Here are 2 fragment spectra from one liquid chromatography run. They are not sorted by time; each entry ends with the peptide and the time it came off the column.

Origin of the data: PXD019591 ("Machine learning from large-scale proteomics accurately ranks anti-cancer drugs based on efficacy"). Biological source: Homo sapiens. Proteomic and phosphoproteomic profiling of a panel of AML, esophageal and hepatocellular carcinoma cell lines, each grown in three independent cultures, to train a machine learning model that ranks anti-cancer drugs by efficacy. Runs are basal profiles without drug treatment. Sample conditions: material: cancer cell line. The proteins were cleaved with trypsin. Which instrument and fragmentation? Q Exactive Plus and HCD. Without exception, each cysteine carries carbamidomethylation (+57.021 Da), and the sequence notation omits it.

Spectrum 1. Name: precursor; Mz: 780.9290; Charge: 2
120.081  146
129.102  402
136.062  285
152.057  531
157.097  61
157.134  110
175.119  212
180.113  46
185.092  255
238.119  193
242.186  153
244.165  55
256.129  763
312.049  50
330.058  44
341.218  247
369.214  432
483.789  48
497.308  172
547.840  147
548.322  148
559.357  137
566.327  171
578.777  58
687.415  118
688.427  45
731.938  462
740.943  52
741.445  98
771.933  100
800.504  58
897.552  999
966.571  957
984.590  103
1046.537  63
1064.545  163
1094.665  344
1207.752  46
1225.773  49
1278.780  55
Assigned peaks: a2 (157.097), y1 (175.119), b2 (185.092), b3-H2O (238.119), int(LK) (242.186), b3 (256.129), a4 (341.218), b4 (369.214), y9-H3PO4^2+ (483.789), b5 (497.308), y10-H3PO4^2+ (547.840), y5 (559.357), b6-H3PO4 (566.327), y6 (687.415), y13-H3PO4^2+ (688.427), precursor-H3PO4^2+ (731.938), y7 (800.504), y8 (897.552), y9-H3PO4 (966.571), y9-H2O (1046.537), y9 (1064.545), y10-H3PO4 (1094.665), y11-H3PO4 (1207.752), y12-H3PO4 (1278.780)
Rank 1: SPALKS(+79.97)PLQSVVVR
Confidence: confident
RT: 46.7 min

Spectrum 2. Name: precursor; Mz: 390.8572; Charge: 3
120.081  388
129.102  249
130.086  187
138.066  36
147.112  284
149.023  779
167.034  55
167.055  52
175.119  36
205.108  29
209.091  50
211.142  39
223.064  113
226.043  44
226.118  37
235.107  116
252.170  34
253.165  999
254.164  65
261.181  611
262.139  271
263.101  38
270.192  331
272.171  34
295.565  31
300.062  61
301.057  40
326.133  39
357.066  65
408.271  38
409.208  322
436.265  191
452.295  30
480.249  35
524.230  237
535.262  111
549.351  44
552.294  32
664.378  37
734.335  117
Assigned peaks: imm. F (120.081), y1-H2O (129.102), y1-NH3 (130.086), y1 (147.112), b3-H2O^2+ (175.119), y3^2+ (205.108), int(DF-CO) (235.107), b2-NH3 (253.165), y2 (262.139), int(DF) (263.101), b2 (270.192), y3 (409.208), b4-H3PO4 (436.265), y8-H3PO4^2+ (480.249), y4 (524.230), b5-H3PO4 (549.351), b6-H3PO4 (664.378)
Rank 1: LRPS(+79.97)LDFDK
Confidence: confident
RT: 43.8 min